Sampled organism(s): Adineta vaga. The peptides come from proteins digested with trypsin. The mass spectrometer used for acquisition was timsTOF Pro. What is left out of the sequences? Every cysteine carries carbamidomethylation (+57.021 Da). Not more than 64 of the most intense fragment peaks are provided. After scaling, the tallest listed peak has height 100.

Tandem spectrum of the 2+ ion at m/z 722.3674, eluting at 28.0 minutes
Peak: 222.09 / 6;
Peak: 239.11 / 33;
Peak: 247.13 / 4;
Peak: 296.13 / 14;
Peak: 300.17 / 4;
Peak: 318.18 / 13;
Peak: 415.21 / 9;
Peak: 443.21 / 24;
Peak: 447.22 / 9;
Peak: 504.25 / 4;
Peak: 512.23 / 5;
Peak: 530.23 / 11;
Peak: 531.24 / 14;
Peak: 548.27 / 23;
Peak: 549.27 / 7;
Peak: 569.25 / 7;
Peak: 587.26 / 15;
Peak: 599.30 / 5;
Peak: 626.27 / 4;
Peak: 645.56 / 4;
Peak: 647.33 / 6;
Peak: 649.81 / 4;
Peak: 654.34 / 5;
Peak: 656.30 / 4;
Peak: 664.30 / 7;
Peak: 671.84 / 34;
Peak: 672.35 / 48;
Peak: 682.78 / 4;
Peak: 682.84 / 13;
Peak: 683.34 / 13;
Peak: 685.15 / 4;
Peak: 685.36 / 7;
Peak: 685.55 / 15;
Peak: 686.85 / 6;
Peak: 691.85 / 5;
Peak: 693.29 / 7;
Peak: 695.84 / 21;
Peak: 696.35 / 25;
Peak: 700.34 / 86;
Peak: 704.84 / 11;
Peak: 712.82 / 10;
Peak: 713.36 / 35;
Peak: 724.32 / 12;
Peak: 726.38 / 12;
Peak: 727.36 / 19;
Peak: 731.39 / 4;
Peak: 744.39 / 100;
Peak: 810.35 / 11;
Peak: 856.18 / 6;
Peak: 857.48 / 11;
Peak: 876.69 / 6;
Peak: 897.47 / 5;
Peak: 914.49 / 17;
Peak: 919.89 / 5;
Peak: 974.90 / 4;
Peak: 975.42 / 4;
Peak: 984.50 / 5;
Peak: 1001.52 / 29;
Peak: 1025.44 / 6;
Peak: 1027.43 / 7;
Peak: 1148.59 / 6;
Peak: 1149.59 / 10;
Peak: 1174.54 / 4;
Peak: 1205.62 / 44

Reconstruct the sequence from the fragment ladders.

Precursor at m/z 722.3674 and 2+, hence neutral mass 1442.720 Da.

y series, C-terminal end first, starting from the mass of water plus a proton (19.018):
y 318.18: +299.16 = a gap consistent with L/I + W
y 447.22: +129.04 = E
y 548.27: +101.05 = T
y 647.33: +99.06 = V
y 744.39: +97.06 = P
y 857.48: +113.09 = L/I
y 914.49: +57.01 = G
y 1001.52: +87.03 = S
y 1148.59: +147.07 = F
y 1205.62: +57.03 = G
Delta mass, final y ion to intact peptide (MH+): 238.11 = a gap consistent with H + T

The b-ion series, read from the N-terminus, with a start of 1.007 (one proton):
b2 239.11: +238.10 = a gap consistent with H + T
b3 296.13: +57.02 = G
b4 443.21: +147.08 = F
b5 530.23: +87.02 = S
b6 587.26: +57.03 = G
b7 700.34: +113.08 = L/I

That gives [238.10]GFSGLPVTE[299.16]; these steps do not settle the rest. Any L could be I.

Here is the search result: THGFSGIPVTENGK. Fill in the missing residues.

Gap 238.10 -> TH (238.107)
Gap 299.16 -> NGK (299.159)
The peptide's calculated mass is 1442.715 Da.

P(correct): 99%
Matched peaks:
  239.11 b(2)
  296.13 b(3)
  300.17 y(3)-H2O
  318.18 y(3)
  415.21 a(4)
  443.21 b(4)
  447.22 y(4)
  512.23 b(5)-H2O
  530.23 b(5)
  531.24 y(5)-NH3
  548.27 y(5)
  569.25 b(6)-H2O
  587.26 b(6)
  647.33 y(6)
  671.84 y(13)++
  672.35 a(7)
  700.34 b(7)
  713.36 prec-H2O++
  726.38 y(7)-H2O
  727.36 y(7)-NH3
  744.39 y(7)
  857.48 y(8)
  897.47 y(9)-NH3
  914.49 y(9)
  984.50 y(10)-NH3
  1001.52 y(10)
  1148.59 y(11)
  1205.62 y(12)